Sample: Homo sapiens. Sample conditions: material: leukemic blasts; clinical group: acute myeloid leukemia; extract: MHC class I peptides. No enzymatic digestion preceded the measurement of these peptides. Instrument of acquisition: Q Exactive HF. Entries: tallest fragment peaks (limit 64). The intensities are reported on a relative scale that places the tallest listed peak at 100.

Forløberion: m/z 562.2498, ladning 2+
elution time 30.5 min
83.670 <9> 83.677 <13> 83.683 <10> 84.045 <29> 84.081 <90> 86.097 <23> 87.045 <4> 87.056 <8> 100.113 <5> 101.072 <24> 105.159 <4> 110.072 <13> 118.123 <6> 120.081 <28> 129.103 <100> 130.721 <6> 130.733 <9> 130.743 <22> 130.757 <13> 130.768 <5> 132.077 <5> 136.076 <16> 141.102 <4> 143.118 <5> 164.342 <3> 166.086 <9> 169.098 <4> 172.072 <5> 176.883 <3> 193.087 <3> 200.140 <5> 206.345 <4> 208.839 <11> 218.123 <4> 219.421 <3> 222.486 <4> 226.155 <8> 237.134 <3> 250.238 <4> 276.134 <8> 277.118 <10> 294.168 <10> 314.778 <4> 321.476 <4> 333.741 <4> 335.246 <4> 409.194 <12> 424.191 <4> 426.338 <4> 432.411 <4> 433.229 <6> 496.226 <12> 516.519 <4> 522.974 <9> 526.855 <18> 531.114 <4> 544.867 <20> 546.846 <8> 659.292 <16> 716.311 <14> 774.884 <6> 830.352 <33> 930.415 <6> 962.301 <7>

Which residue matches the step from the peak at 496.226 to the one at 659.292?
That is a gap of 163.066, so it matches tyrosine (Y) (residue mass 163.063).

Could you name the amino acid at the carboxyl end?
The residue is phenylalanine (F).

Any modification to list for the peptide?
No, none to report.

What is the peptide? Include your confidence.
RHDSYGNQF
Certainty: 99%

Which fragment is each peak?
Imm-Q-17 84.05 | Imm-N 87.06 | Imm-Q 101.07 | Imm-H 110.07 | Imm-F 120.08 | Imm-Y 136.08 | y1 166.09 | y2-18 276.13 | y2-17 277.12 | b2 294.17 | b3 409.19 | b4 496.23 | b5 659.29 | b6 716.31 | b7 830.35

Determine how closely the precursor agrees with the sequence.
m/z calculated: 562.2494. Resulting error: +0.7 ppm.